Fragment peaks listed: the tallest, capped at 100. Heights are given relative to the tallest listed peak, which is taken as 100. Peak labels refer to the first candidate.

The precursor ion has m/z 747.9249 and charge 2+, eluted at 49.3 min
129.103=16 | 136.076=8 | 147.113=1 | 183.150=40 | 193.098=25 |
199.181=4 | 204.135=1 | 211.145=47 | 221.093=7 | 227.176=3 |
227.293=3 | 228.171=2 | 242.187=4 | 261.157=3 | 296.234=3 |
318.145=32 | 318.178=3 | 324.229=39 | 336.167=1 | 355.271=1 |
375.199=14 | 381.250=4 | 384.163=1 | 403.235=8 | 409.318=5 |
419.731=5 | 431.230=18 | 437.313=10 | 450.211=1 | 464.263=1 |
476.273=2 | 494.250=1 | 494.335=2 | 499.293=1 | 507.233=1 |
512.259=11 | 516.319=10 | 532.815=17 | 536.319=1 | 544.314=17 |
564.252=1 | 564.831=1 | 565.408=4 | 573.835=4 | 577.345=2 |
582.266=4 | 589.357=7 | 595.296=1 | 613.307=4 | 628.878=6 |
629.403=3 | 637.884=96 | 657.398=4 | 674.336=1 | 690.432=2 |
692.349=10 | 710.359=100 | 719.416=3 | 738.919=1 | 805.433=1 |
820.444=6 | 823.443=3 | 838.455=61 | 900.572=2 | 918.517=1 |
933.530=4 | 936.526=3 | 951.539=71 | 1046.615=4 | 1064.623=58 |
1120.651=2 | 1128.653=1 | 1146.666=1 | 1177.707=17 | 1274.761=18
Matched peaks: 147.113 (y1 +K); 204.135 (y2 +G); 261.157 (y3 +G); 318.178 (y4 +G); 375.199 (y5 +G); 512.259 (y6 +H); 613.307 (y7 +T); 710.359 (y8 +P); 838.455 (y9 +K); 419.731 (y9^2); 951.539 (y10 +I); 476.273 (y10^2); 1064.623 (y11 +I); 532.815 (y11^2); 1177.707 (y12 +I); 589.357 (y12^2); 1274.761 (y13 +P); 637.884 (y13^2); 719.416 (y14^2 +Y); 221.093 (b2 +GY); 318.145 (b3 +P); 431.230 (b4 +I); 544.314 (b5 +I); 657.398 (b6 +I); 1120.651 (b10); 129.103 (y1-H2O); 595.296 (y7-H2O); 692.349 (y8-H2O); 820.444 (y9-H2O); 933.530 (y10-H2O); 1046.615 (y11-H2O); 628.878 (y13-H2O^2); 193.098 (a2); 403.235 (a4); 516.319 (a5); 629.403 (a6); 738.919 (parent-H2O^2); 183.150 (internal PI-CO); 199.181 (internal II-CO); 211.145 (internal PI); 227.176 (internal II); 242.187 (internal IK); 324.229 (internal PII); 336.167 (internal PTH); 355.271 (internal IIK); 437.313 (internal PIII); 450.211 (internal PTHGG); 464.263 (internal KPTH); 507.233 (internal PTHGGG); 565.408 (internal PIIIK); 136.076 (immonium Y)
Ranked matches:
#1 GYPIIIKPTHGGGGK 0.99
Modified residues: none
Theoretical neutral mass: 1493.8354 Da
Measured neutral mass: 1493.835 Da

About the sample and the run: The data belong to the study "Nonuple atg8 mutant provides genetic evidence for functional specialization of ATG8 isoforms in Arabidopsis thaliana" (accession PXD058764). Species sampled: Arabidopsis thaliana. Protease for the digest: trypsin. Acquisition: HCD on Orbitrap Exploris 480.